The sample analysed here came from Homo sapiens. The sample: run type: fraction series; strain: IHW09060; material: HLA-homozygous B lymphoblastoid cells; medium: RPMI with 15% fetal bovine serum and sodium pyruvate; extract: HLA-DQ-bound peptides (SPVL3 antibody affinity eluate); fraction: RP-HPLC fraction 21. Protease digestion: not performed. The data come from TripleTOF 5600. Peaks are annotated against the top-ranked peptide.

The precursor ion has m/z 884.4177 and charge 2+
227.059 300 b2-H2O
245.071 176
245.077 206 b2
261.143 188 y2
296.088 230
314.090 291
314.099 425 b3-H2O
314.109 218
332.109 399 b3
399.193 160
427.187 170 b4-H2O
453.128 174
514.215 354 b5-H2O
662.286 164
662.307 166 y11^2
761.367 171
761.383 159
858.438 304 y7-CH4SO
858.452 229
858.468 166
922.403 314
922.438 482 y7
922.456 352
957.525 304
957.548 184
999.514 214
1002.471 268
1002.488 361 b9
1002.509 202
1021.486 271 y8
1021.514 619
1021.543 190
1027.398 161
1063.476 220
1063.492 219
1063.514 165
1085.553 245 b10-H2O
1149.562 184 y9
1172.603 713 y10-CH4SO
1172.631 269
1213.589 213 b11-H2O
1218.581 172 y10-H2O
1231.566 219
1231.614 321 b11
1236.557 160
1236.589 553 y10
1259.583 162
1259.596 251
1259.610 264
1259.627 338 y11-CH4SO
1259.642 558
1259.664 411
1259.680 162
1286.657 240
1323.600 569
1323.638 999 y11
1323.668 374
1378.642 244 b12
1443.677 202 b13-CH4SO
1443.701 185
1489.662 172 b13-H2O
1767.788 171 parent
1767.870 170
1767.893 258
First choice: EDSLSSQVRTQM[Oxidation]ELE - confident
Calculated monoisotopic mass: 1766.7993 Da | Intensity explained: 45% | Bonds covered: 11 of 14 | Source protein: Integral membrane protein 2C (ITM2C, Q9NQX7) | Protein's organism: Homo sapiens